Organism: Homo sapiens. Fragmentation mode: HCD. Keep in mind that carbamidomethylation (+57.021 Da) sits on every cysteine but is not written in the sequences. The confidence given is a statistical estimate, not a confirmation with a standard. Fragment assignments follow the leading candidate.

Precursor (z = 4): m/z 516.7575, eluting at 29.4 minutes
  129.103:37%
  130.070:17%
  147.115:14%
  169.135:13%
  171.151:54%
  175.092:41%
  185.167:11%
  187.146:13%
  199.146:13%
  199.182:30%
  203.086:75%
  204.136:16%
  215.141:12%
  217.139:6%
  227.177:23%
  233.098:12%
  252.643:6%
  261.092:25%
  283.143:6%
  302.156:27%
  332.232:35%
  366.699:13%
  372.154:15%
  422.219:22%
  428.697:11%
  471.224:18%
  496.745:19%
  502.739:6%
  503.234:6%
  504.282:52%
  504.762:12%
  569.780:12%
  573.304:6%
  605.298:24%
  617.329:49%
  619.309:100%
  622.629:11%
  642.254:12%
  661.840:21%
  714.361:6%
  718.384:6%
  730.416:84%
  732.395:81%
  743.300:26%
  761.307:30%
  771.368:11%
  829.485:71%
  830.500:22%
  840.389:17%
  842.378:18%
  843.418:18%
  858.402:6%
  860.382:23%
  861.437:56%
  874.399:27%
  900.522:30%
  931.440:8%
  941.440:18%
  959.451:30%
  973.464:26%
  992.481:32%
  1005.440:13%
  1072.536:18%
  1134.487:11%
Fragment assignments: 129.103: y1-H2O; 147.115: y1; 171.151: a2; 187.146: int(TL-CO); 199.146: b2; 204.136: y2; 215.141: int(TL); 233.098: int(ME-CO); 252.643: y5 2+; 261.092: int(ME); 332.232: y3; 366.699: y7 2+; 422.219: y8-H2O 2+; 471.224: b9-H2O 2+; 496.745: y9 2+; 504.282: y5; 619.309: y6; 622.629: y17 3+; 732.395: y7; 771.368: b7; 840.389: b8-H2O; 858.402: b8; 861.437: y8; 941.440: b9-H2O; 959.451: b9; 992.481: y9; 1072.536: b10
Matches:
1. VVERDDGSTLMEIDGDKGK	99%
Modified residues: none | Molecular formula: C84H142N24O34S | Calculated monoisotopic mass: 2062.9841 Da | Cleavages seen: 12 of 18 | Protein match: Actin-like protein 6A (ACTL6A, O96019) | Location: 44-62 | Organism: Homo sapiens